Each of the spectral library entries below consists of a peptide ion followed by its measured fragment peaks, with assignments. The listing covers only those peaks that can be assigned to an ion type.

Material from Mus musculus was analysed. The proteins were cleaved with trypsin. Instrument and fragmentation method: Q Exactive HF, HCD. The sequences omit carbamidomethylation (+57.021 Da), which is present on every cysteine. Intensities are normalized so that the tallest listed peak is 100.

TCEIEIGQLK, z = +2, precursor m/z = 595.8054
84.045 37 immonium E-H2O
84.081 41 immonium K-NH3
86.097 100 immonium L/I
101.071 22 immonium Q
102.055 32 immonium E
129.102 73 y1-H2O
130.086 15 y1-NH3
147.113 33 y1
234.090 16 a2
262.085 52 b2
299.173 13 int(IGQ)
391.129 30 b3
445.277 36 y4
558.361 34 y5
586.800 14 prec-H2O++
687.404 34 y6
800.491 38 y7
929.534 50 y8
Assignment confidence: 99%

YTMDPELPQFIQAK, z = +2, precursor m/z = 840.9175
120.081 11 immonium F
129.102 20 y1-H2O
136.076 33 immonium Y
201.123 11 y2-NH3
227.102 27 int(PE)
237.123 41 a2
247.107 22 b2-H2O
265.118 41 b2
340.187 16 int(PEL)
342.127 9 int(DPE)
346.209 10 y3
348.122 15 int(TMD)
373.186 10 int(PQF)
378.148 12 b3-H2O
486.272 12 int(LPQF)
511.185 14 b4
585.825 10 y10++
606.362 10 y5
614.332 9 int(PQFIQ)
712.363 8 int(PELPQF)
831.473 100 y7
944.558 22 y8
1170.651 82 y10
1285.683 14 y11
1416.720 10 y12
Assignment confidence: 99%

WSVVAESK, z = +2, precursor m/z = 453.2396
72.081 19 immonium V
84.081 10 immonium K-NH3
129.102 17 y1-H2O
130.086 5 y1-NH3
147.113 14 y1
159.092 100 immonium W
171.113 5 int(VA)
171.149 4 int(VV-CO)
199.144 4 int(VV)
216.134 10 y2-H2O
234.144 47 y2
246.124 9 a2
256.108 12 b2-H2O
274.118 9 b2
286.176 5 int(SVV)
345.177 9 y3-H2O
355.176 6 b3-H2O
363.187 12 y3
434.224 34 y4
444.724 14 prec-NH3++
533.293 36 y5
632.362 24 y6
719.392 25 y7
Assignment confidence: 99%

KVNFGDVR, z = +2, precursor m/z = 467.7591
72.082 44 immonium V
84.081 95 immonium K-NH3
101.108 12 a1
120.081 18 immonium F
175.119 53 y1
274.187 100 y2
446.240 8 y4
576.276 9 y5-NH3
661.334 12 b6
689.338 9 y6-H2O
707.348 27 y6
806.419 8 y7
Assignment confidence: 99%

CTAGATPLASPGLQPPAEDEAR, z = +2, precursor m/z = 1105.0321
175.118 10 y1
301.152 6 int(TAGA)
315.112 7 b3-H2O
369.213 7 int(PLAS)
375.199 13 y3
461.180 8 b5
544.216 9 b6-H2O
825.396 12 b9-H2O
884.409 100 y8
912.416 9 b10-H2O
930.425 7 b10
1012.464 9 y9
1182.557 7 y11
1279.625 77 y12
1325.643 7 b14
1366.659 43 y13
1437.709 21 y14
1647.828 67 y16
1748.869 7 y17
Assignment confidence: 99%